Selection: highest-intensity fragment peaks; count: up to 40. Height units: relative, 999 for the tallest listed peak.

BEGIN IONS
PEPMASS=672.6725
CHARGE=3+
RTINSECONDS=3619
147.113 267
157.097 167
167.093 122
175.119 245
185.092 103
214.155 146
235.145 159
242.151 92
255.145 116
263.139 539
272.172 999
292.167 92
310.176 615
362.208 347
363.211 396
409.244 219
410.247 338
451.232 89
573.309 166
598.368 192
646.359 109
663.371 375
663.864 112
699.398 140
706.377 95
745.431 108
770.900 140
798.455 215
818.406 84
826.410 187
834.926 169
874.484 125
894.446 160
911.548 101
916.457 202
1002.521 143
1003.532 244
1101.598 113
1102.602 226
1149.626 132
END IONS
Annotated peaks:
175.12 → y1
699.40 → y5
798.46 → y6
911.55 → y7
706.38 → y11²⁺
770.90 → y12²⁺
834.93 → y13²⁺
916.46 → y14²⁺
185.09 → b2
573.31 → y9-H2O²⁺
826.41 → y13-NH3²⁺
157.10 → a2
Best match: SPYQEFTDHLVKTH(cam)TR
Reliability: weak, 60%
Competing matches: SPYQEFTDHLVK(cam)THTR - very weak, 15%
The site of the modification is ambiguous.
Observed mass: 2014.996 Da

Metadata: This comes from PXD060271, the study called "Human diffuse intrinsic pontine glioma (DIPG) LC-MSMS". This sample is of Homo sapiens origin. Digestion was done with trypsin. These are HCD spectra acquired on Q Exactive HF.